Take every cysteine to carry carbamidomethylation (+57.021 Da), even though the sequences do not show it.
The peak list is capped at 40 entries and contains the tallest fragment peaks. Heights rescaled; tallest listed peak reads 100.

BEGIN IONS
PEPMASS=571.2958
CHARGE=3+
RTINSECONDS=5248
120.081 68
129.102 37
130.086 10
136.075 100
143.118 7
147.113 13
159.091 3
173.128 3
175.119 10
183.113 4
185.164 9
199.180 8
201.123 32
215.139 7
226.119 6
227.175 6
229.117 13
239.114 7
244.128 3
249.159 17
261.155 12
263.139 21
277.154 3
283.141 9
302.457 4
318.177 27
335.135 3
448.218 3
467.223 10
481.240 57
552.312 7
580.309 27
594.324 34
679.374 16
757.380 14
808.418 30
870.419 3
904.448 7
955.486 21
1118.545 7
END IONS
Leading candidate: DLTHLVEFYLYGNK
Estimated confidence: 99%
Modifications: none | Elemental formula: C81H118N18O23 | Mass error: +2.2 ppm | Explained intensity: 86% | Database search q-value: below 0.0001 | Order taken from the database: D1-L2, T3-H4
Peaks accounted for: 136.075 -> imm Y, 120.081 -> imm F, 481.240 -> y4, 129.102 -> y1-H2O, 594.324 -> y5, 201.123 -> a2, 808.418 -> b7, 318.177 -> y3, 580.309 -> b5, 955.486 -> b8, 249.159 -> YL-CO internal, 679.374 -> b6, 757.380 -> y6, 147.113 -> y1, 229.117 -> b2, 261.155 -> y2, 467.223 -> b4, 130.086 -> y1-NH3, 552.312 -> a5, 904.448 -> y7, 1118.545 -> b9, 239.114 -> TH internal, 215.139 -> LT internal, 277.154 -> YL internal, 335.135 -> YGN internal, 244.128 -> y2-NH3, 448.218 -> LYGN internal

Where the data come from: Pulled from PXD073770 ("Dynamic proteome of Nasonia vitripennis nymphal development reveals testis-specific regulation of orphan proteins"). Derived from Nasonia vitripennis. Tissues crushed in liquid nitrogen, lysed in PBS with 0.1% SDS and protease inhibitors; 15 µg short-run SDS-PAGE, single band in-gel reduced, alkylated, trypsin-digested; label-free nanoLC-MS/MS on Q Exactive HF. Proteins were cut into peptides with trypsin. MS instrument: Q Exactive HF.